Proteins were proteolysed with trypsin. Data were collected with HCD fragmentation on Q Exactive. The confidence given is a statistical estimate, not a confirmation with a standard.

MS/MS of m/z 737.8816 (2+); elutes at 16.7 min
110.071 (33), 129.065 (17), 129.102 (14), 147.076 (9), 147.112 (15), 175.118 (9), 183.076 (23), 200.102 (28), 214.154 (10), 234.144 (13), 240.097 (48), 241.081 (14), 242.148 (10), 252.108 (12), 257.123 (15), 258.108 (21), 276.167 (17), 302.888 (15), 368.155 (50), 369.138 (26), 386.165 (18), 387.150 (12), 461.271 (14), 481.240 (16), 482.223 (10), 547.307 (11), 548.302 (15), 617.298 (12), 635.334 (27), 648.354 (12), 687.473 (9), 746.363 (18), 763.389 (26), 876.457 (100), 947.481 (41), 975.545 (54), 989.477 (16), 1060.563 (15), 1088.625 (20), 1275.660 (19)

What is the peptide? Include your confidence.
* AQGGTIAPMTGTIEK	firm

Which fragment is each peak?
129.102 y1-H2O, 147.112 y1, 183.076 b2-NH3, 200.102 b2, 240.097 b3-NH3, 257.123 b3, 547.307 y5, 648.354 y6, 947.481 y9, 1060.563 y10, 1275.660 y13

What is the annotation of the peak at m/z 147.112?
Peak m/z 147.112 -> y1: the last residue (K), charge 1+.

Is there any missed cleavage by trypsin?
None were missed.

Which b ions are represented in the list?
b2 and b3.

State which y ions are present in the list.
y1, y5, y6, y9, y10 and y13.